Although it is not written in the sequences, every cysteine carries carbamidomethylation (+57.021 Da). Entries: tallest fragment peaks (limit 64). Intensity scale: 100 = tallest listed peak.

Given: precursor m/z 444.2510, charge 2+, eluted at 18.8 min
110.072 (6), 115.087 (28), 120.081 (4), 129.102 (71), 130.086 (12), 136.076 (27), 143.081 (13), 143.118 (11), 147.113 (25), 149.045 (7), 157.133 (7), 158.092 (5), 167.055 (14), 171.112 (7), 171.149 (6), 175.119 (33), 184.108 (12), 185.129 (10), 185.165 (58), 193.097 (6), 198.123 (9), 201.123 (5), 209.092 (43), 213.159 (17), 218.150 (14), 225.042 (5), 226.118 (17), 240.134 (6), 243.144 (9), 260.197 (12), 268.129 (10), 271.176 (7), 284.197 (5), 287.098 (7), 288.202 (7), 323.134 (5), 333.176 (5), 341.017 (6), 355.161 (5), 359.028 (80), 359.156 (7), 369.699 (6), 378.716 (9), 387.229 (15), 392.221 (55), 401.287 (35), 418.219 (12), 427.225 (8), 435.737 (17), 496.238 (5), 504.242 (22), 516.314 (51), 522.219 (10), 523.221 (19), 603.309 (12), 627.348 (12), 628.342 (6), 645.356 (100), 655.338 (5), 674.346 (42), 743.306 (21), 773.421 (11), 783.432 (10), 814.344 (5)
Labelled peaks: 175.119 = y1 +R | 288.202 = y2 +I | 401.287 = y3 +L | 516.314 = y4 +D | 645.356 = y5 +E | 387.229 = y6++ +K | 243.144 = b2 +NK | 158.092 = y1-NH3 | 271.176 = y2-NH3 | 627.348 = y5-H2O | 378.716 = y6-NH3++ | 226.118 = b2-NH3 | 355.161 = b3-NH3 | 435.737 = prec-NH3++
Interpretation: NKEDLIR (99%)
Formula: C37H66N12O13
Precursor error: +0.2 ppm
Intensity explained: 28%
Cleavages seen: 6 of 6
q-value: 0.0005
Residues the ladder does not order: none

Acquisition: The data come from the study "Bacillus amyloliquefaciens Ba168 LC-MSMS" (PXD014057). The sample was sourced from Bacillus amyloliquefaciens. Sample conditions: strain: Ba168 (CGMCC 6462); material: culture supernatant proteins; medium: inorganic nitrogen medium (glucose, ammonium sulfate); time: 72 h; extract: ammonium sulfate precipitate, tryptic digest. Protein digestion was performed with trypsin. The instrument was Q Exactive.